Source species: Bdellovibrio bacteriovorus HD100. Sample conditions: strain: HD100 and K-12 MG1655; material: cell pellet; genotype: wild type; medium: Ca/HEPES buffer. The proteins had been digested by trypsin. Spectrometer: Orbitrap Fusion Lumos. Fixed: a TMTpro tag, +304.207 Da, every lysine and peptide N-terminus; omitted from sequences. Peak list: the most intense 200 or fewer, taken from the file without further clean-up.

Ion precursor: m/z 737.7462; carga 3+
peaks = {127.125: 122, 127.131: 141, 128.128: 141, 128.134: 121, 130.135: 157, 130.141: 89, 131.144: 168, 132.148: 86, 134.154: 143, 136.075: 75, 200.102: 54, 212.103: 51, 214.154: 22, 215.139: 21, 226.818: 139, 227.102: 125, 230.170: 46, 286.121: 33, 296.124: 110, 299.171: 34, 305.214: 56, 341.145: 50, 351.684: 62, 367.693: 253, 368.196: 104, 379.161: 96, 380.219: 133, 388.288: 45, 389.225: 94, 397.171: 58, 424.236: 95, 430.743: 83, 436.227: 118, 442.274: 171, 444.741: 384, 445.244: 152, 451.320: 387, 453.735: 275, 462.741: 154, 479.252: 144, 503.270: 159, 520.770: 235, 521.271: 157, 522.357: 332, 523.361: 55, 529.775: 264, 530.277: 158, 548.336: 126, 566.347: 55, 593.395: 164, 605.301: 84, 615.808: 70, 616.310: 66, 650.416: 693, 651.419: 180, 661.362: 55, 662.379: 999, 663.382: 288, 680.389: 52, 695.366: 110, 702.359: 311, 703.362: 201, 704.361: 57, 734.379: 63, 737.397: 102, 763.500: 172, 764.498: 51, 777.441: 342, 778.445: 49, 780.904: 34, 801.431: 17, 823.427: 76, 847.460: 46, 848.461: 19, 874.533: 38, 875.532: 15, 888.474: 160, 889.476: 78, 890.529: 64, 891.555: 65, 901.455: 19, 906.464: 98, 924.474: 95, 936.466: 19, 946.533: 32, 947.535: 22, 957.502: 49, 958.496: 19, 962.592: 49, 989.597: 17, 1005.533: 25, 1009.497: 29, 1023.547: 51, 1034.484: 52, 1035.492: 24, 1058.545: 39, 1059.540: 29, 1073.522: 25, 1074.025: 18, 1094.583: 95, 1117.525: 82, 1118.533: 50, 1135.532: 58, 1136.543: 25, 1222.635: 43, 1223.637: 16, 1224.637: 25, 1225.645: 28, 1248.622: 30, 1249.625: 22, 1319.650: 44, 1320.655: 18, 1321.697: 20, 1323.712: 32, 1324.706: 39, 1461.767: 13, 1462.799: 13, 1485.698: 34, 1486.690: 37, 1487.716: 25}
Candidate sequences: {"DFQQTVAQVLPNDK": "99%"}
Formula: C86[13C]14H161N21[15N]4O30
Calculated monoisotopic mass: 2210.2192 Da
Precursor error: -1.1 ppm
Intensity explained: 36%
Backbone bonds with an ion: 11 of 13
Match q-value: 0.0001
Protein: Outer membrane lipoprotein BamD-like domain-containing protein (Bd2102, Q6MLB2)
Position in protein: 63-76
Neutral mass: 2210.217 Da
Residues the ladder does not order: D1-Q3
Annotated peaks: 127.125 (reporter ion); 127.131 (reporter ion); 128.128 (reporter ion); 128.134 (reporter ion); 130.135 (reporter ion); 130.141 (reporter ion); 131.144 (reporter ion); 132.148 (reporter ion); 134.154 (reporter ion); 299.171 (int. VAQ); 305.214 (intact tag); 380.219 (y4-H2O++); 389.225 (y4++); 451.320 (y1); 548.336 (y2-H2O); 566.347 (y2); 662.379 (y3-H2O); 663.382 (y3-H2O 13C); 680.389 (y3); 695.366 (b3); 777.441 (y4); 778.445 (y4 13C); 823.427 (b4); 890.529 (y5); 906.464 (b5-H2O); 924.474 (b5); 989.597 (y6); 1005.533 (b6-H2O); 1023.547 (b6); 1094.583 (b7); 1222.635 (b8); 1223.637 (b8 13C); 1321.697 (b9)
Apparently also in the isolation window: HYEIVFMVHPDQSEQVPGMIER [z=4] - 702.359 (y6); 734.379 (b3); 801.431 (y7); 847.460 (b4); 946.533 (b5); 1224.637 (b7); 1323.712 (b8); 1485.698 (y13)